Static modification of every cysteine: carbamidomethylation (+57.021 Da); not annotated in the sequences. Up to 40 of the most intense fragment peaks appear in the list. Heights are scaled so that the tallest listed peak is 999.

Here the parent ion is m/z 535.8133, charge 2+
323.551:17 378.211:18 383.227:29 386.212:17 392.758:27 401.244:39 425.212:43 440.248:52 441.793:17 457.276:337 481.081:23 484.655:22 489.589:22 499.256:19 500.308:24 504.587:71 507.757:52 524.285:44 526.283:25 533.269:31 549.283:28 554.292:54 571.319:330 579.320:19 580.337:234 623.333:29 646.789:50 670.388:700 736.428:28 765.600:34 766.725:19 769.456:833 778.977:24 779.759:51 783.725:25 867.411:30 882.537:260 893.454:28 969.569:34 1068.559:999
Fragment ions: 383.227 b4-H2O; 425.212 internal VNPN; 440.248 y4-NH3; 457.276 y4; 500.308 b5; 554.292 y5-NH3; 571.319 y5; 670.388 y6; 769.456 y7; 882.537 y8; 969.569 y9
Top candidate: TSIVVNPNVK (secure, 99%)
Modifications: none | Precursor mass error: -1.0 ppm | Bonds covered: 6 of 9 | Protein: Apple domain-containing protein (P43SY_007119, A0AAD5M3W0) | Position in protein: 110-119 | Order not fixed by the main ion series: P7-K10

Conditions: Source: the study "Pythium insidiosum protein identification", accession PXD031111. Biological source: Pythium sp. PV So7. Recorded for this sample: strain: Pi-S; material: cell-free culture filtrate; medium: Sabouraud dextrose broth; time: 7 days; treatment: 25 °C (ambient temperature). The peptides result from digestion with trypsin. Spectrometer: Bruker Daltonics micrOTOF series.